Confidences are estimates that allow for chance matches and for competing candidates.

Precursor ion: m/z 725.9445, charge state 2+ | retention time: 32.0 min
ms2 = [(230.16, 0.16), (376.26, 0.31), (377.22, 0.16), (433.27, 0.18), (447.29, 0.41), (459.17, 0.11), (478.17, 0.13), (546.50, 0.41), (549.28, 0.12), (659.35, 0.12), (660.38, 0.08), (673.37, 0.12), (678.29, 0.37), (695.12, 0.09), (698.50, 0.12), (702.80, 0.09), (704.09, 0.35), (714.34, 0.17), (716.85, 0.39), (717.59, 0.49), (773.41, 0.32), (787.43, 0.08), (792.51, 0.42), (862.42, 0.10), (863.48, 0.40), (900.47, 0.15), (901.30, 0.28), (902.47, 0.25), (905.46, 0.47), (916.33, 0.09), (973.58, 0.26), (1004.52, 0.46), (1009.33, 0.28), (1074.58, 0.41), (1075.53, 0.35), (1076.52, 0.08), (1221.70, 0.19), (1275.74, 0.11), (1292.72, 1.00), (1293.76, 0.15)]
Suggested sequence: [TMT6plex]-FTAENIVAK[TMT6plex]
P(correct): 0.99
Calculated mass: 1449.8597 Da
Error: +10.2 ppm
Explained intensity: 47%
Backbone bonds with an ion: 8 of 8
Organism: Escherichia coli
Termini: one end was not made by the enzyme
Labelled peaks: 905.46 is b6; 1004.52 is b7; 792.51 is b5; 546.50 is y3; 447.29 is y2; 1074.58 is y8; 716.85 is precursor-18^2; 678.29 is b4; 773.41 is y5; 376.26 is y1; 973.58 is y7; 377.22 is b1; 478.17 is b2; 659.35 is y4; 549.28 is b3

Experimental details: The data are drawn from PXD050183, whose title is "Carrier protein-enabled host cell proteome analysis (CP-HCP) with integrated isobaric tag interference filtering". Source organism: Escherichia coli. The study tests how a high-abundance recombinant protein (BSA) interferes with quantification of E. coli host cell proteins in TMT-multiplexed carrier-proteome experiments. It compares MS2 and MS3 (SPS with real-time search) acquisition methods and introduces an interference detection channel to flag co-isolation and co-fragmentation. The sample: strain: DH5-alpha; material: cell lysate digest; medium: LB broth. Protein cleavage by trypsin. MS/MS on Orbitrap Fusion, fragmentation by CID. Fragment masses are of low resolution, good to about 0.5 m/z.